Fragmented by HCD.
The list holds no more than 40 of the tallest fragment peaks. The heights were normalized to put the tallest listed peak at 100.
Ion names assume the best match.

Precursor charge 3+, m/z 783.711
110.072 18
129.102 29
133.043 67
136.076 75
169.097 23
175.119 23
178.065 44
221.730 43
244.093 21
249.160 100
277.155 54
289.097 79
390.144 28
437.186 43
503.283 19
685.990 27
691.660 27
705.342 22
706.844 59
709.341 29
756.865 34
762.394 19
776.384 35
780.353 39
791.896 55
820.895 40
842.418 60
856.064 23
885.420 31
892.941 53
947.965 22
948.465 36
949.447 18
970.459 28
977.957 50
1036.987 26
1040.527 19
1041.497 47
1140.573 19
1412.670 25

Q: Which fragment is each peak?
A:
  110.072 imm. H
  133.043 imm. C(cam)
  136.076 imm. Y
  244.093 y2-H2O
  249.160 a2
  277.155 b2
  289.097 C[+57.0215]Q internal
  390.144 C[+57.0215]QT internal
  437.186 b3
  503.283 y4
  691.660 y21^3
  705.342 y6
  706.844 y15^2
  776.384 y7
  791.896 y17^2
  842.418 y18^2
  892.941 y19^2
  947.965 y20-H2O^2
  948.465 y20-NH3^2
  970.459 y9
  1036.987 y21^2
  1041.497 y10
  1140.573 y11
  1412.670 y15

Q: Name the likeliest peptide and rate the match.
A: LYC[+57.0215]QTTGLGGSAVAGHASDKIEN
Certainty: 0.99